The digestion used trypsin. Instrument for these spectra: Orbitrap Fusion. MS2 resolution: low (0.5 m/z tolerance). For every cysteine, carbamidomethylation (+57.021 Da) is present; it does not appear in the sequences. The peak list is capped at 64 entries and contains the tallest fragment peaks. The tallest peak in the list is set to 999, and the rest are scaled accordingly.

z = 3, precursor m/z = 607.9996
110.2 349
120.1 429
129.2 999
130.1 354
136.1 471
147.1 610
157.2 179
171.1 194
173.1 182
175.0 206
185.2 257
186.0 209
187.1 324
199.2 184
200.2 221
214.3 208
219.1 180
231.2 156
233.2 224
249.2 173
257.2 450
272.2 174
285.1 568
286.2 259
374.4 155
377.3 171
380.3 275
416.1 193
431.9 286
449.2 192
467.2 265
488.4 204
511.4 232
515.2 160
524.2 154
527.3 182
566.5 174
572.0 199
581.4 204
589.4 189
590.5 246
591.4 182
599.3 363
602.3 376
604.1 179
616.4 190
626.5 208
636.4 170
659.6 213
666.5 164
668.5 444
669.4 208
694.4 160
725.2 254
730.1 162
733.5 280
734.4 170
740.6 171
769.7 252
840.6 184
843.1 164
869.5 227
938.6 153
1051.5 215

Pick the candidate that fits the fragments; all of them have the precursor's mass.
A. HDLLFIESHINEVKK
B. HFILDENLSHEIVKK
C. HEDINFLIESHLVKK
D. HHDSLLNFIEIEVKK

The answer is B.

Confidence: 99%
Assigned peaks: 110.2 = imm H, 120.1 = imm F, 129.2 = y(1)-18, 147.1 = y(1), 257.2 = a(2) or y(2)-18, 285.1 = b(2), 374.4 = y(3), 377.3 = y(6)^2, 380.3 = b(3)-18, 511.4 = b(4), 599.3 = y(10)^2, 602.3 = precursor-18^3, 604.1 = b(10)^2, 616.4 = y(5), 626.5 = b(5), 668.5 = b(11)^2, 725.2 = b(12)^2, 769.7 = y(13)^2, 840.6 = y(7), 843.1 = y(14)^2, 869.5 = b(7)